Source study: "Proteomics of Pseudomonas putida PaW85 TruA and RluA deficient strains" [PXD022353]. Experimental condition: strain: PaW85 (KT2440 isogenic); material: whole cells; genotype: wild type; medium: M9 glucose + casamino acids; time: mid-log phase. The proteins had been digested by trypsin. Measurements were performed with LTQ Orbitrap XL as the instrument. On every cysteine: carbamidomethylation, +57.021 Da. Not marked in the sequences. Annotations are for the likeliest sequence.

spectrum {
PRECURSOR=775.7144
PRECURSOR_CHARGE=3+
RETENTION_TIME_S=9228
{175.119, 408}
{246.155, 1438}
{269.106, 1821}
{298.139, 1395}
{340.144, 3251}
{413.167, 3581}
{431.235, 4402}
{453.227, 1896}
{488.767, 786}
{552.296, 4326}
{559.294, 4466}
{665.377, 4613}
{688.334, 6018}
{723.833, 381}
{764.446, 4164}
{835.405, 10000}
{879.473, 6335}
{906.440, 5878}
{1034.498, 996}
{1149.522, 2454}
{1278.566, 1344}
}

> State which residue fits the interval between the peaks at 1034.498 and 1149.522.
The gap comes to 115.024. The residue that fits is aspartate (D), residue mass 115.027.

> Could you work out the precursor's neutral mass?
A neutral mass of 2324.121 Da follows from (m/z − 1.00728) × 3.

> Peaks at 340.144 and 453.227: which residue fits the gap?
Observed 113.083, residue mass 113.084, matched to leucine or isoleucine (L/I).

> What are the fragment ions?
y7 835.405 | b8 879.473 | y6 688.334 | y8 906.440 | b6 665.377 | y5 559.294 | y4 431.235 | b5 552.296 | b7 764.446 | internal DPAE 413.167 | b3 340.144 | y10 1149.522 | b4 453.227 | b2 269.106 | y2 246.155 | internal PAE 298.139 | y11 1278.566 | y9 1034.498 | b9++ 488.767 | y1 175.119 | y13++ 723.833

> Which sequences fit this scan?
MHAIVLVDPAEDQAFEQGQAR
Confidence in the match: 0.99

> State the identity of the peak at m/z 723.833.
At m/z 723.833: y13++, corresponding to the last 13 residues (PAEDQAFEQGQAR), charge 2+.

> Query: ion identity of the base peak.
m/z 835.405 is labelled y7, which refers to the last 7 residues (FEQGQAR), charge 1+.